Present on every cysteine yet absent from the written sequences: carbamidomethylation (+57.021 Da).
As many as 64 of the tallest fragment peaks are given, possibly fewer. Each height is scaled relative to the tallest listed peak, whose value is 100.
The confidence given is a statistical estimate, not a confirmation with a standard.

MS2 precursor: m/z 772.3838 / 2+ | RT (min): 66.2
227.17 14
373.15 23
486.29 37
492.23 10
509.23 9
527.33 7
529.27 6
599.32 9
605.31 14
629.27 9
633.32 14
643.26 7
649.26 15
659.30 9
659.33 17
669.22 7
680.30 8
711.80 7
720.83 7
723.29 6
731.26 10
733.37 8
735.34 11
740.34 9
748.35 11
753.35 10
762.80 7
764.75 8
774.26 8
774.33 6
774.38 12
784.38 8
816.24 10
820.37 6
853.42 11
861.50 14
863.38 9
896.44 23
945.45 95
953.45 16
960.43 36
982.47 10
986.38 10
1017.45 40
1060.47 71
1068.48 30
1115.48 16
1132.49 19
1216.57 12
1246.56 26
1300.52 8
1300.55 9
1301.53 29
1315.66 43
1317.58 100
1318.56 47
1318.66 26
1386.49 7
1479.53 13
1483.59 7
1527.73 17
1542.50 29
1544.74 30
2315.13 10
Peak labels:
492.23: y4
605.31: y5 +L
733.37: y6 +Q
945.45: y8 +PD
1060.47: y9 +D
1246.56: y10 +W
1317.58: y11 +A
659.30: y11++
227.17: b2 +LI
599.32: b5 +AWD
1300.55: y11-NH3
373.15: internal AWD
Peptide call: LIAWDPDQLSEEK
Confidence: near certain, 99%
Molecular formula: C69H106N16O24
Monoisotopic mass: 1542.7566 Da
Error: -2.3 ppm
Backbone bonds with an ion: 7 of 12
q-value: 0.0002
From protein: Zona pellucida glycoprotein 3f, tandem duplicate 2 isoform X1 (zp3f.2, A0A6P6RJC7)
Location: 254-266
Observed mass: 1542.753 Da
Likely also present: ILWDGPDDM(ox)PLEK (2+), giving y4 486.29, y5 633.32, y6 748.35, y7 863.38, y8 960.43, y9 1017.45, y11 1318.56

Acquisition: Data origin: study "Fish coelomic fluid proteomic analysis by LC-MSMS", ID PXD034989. The peptides come from proteins digested with trypsin. For these measurements the instrument was timsTOF Pro.